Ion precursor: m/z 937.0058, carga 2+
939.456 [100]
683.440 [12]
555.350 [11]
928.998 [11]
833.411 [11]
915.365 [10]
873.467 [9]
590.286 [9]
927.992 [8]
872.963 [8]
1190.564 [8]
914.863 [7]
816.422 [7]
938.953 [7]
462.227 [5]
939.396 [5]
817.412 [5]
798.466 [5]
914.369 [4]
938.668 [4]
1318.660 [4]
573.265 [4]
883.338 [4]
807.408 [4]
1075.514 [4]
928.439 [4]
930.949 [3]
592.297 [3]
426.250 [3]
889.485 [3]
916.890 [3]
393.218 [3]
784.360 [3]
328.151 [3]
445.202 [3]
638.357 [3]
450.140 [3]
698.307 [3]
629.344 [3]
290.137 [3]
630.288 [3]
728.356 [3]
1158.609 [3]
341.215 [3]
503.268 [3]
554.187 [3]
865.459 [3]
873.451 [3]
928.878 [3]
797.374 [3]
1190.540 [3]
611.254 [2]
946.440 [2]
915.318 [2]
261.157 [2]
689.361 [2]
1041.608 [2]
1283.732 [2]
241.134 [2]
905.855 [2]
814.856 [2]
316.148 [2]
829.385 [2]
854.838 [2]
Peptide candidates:
- KLEALKDELGSVQNSNK [near certain]
Modified residues: none
Formula: C79H137N23O29
Precursor error: +1.0 ppm
Explained intensity: 31%
Precursor neutral mass: 1871.997 Da
Assigned peaks:
261.157: y(2)
462.227: y(4)
590.286: y(5)
689.361: y(6)
833.411: y(8)
1190.564: y(11)
1318.660: y(12)
816.422: y(15)++
872.963: y(16)++
555.350: b(5)
683.440: b(6)
798.466: b(7)
1283.732: b(12)
445.202: y(4)-NH3
573.265: y(5)-NH3
807.408: y(15)-H2O++
927.992: parent-H2O++
873.467: y(16)++ isotope

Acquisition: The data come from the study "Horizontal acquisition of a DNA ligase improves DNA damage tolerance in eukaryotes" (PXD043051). The sample derives from Adineta vaga. Experimental condition: material: whole animal soluble protein extract. Digestion protease: trypsin. Instrument = timsTOF Pro.